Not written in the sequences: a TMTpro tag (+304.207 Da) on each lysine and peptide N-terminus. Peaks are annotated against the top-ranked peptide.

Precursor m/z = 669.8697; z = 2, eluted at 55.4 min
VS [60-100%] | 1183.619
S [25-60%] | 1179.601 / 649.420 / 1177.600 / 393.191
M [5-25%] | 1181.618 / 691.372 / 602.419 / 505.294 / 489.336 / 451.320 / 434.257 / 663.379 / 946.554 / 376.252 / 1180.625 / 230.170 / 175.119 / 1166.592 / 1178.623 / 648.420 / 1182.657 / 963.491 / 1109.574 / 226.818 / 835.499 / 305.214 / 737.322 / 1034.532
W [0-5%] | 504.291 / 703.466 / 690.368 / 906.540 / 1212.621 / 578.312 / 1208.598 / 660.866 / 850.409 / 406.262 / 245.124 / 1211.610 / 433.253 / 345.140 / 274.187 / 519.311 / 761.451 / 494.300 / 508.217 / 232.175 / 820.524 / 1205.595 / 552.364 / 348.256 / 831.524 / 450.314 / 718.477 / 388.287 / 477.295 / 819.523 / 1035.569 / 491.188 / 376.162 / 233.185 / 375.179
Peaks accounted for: 175.119 (y1+); 245.124 (y2-NH3+); 305.214 (tag ion); 345.140 (internal TQD); 348.256 (a1+); 375.179 (y3-H2O+); 376.162 (y3-NH3+); 376.252 (b1+); 393.191 (y3+); 489.336 (b2+); 491.188 (y4-NH3+); 508.217 (y4+); 602.419 (b3+); 660.866 (precursor-H2O++); 703.466 (b4+); 737.322 (y6+); 831.524 (b5+); 850.409 (y7+); 946.554 (b6+); 963.491 (y8+)
Interpretation: ALITQDMSR
Confidence in the match: almost certain, 99%
Runners-up: none in contention
Formula: C50[13C]7H100N14[15N]2O18S | Precursor mass error: -3.7 ppm | Share of listed intensity explained: 24% | Bond coverage: 7 of 8 | Neutral mass: 1337.725 Da | Residues whose order the peaks leave open: M7-S8

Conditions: The proteins were cleaved with trypsin. Instrument of acquisition: Orbitrap Fusion Lumos.